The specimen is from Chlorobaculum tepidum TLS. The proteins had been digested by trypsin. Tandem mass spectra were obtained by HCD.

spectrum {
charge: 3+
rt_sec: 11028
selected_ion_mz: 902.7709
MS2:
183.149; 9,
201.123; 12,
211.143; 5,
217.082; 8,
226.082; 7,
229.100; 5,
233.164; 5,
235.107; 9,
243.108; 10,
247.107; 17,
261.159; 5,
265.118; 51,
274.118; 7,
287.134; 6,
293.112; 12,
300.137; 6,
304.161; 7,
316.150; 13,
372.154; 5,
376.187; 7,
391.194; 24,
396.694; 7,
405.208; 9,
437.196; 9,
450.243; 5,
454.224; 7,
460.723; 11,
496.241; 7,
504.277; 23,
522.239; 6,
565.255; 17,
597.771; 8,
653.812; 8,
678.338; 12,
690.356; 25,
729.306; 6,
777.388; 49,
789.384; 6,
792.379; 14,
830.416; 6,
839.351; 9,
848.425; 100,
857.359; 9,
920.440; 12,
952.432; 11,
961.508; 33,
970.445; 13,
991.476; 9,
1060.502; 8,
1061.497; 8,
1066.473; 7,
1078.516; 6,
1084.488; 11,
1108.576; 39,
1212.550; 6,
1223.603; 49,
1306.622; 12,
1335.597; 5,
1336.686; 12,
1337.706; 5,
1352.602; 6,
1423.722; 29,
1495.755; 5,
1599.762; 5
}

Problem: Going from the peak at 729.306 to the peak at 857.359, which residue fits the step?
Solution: With a residue mass of 128.059, glutamine (Q) matches the gap of 128.053.

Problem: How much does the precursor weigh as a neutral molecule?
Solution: With 1.00728 as the proton mass, (m/z − 1.00728) × 3 = 2705.291 Da.

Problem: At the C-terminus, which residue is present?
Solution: It is arginine (R).

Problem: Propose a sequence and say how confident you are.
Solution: EYPMAHQINQASLDFLASWLSER (prob. 99%)

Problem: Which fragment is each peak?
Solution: int SL = 201.123, int SE = 217.082, int PM = 229.100, int FL-CO = 233.164, int NQ = 243.108, int FL = 261.159, a2 = 265.118, int SW = 274.118, y2-NH3 = 287.134, b2 = 293.112, int PMA = 300.137, y2 = 304.161, int SLD = 316.150, b3-H2O = 372.154, int LDF = 376.187, y3 = 391.194, int PMAH = 437.196, int AHQI = 450.243, y4 = 504.277, int PMAHQ = 565.255, b10-H2O^2 = 597.771, int PMAHQI = 678.338, y5 = 690.356, b6 = 729.306, y6 = 777.388, y7-H2O = 830.416, b7-H2O = 839.351, y7 = 848.425, b7 = 857.359, b8-H2O = 952.432, y8 = 961.508, b8 = 970.445, b9-H2O = 1066.473, b9 = 1084.488, y9 = 1108.576, b10 = 1212.550, y10 = 1223.603, y11 = 1336.686, b12-H2O = 1352.602, y12 = 1423.722

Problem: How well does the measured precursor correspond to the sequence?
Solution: That is an error of 0.0 ppm, since the calculated m/z is 902.7709.